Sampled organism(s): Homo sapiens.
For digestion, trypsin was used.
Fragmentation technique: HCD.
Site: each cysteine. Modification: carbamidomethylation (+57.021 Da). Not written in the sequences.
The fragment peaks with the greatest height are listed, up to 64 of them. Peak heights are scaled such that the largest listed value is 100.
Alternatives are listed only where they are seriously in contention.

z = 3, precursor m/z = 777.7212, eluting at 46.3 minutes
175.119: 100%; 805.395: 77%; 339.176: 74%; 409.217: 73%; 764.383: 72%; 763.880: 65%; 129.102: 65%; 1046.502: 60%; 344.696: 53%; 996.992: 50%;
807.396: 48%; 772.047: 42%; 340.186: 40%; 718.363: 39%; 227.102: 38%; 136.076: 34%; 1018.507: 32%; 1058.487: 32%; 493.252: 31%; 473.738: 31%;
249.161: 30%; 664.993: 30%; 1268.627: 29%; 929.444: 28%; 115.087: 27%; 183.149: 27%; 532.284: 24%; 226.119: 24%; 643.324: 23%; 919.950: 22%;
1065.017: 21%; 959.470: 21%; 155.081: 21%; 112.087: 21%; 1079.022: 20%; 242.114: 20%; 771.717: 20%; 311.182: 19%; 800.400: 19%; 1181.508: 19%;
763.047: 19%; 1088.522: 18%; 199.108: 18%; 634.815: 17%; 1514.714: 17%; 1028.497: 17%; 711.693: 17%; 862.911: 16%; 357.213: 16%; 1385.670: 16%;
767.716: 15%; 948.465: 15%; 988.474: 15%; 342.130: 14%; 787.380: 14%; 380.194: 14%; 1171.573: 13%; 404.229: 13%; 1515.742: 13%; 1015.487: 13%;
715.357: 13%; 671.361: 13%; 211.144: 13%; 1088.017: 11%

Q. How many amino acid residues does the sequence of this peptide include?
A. 21 residues long.

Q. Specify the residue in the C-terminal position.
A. Arginine, symbol R.

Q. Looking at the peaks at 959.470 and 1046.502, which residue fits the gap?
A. Gap: 87.032 | Match: serine (S) | Residue mass: 87.032

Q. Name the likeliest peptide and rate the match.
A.
1. (pyro)-QARPGPQSPGSPLEEERQTQR | 0.99

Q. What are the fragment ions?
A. 112.087 [imm. R-NH3]; 155.081 [a2+]; 175.119 [y1+]; 183.149 [internal PL-CO]; 211.144 [internal PL]; 226.119 [internal PQ]; 242.114 [internal SPG]; 311.182 [a3+]; 339.176 [b3+]; 340.186 [internal PLE]; 344.696 [y5++]; 380.194 [internal PGPQ]; 404.229 [y3+]; 409.217 [y6++]; 473.738 [y7++]; 493.252 [b5+]; 532.284 [y4+]; 634.815 [y10-NH3++]; 643.324 [y10++]; 664.993 [y18+++]; 671.361 [y5-NH3+]; 715.357 [y12++]; 718.363 [b7+]; 763.880 [y13++]; 764.383 [y13++ iso1]; 771.717 [prec-H2O+++]; 772.047 [prec-NH3+++]; 787.380 [b8-H2O+]; 800.400 [y6-NH3+]; 805.395 [b8+]; 807.396 [y14++]; 862.911 [y15-NH3++]; 919.950 [y16++]; 929.444 [y7-NH3+]; 948.465 [y17++]; 959.470 [b10+]; 988.474 [y18-NH3++]; 996.992 [y18++]; 1018.507 [a11+]; 1028.497 [b11-H2O+]; 1046.502 [b11+]; 1058.487 [y8-NH3+]; 1079.022 [b20++]; 1171.573 [y9-NH3+]; 1268.627 [y10-NH3+]; 1385.670 [b14+]; 1514.714 [b15+]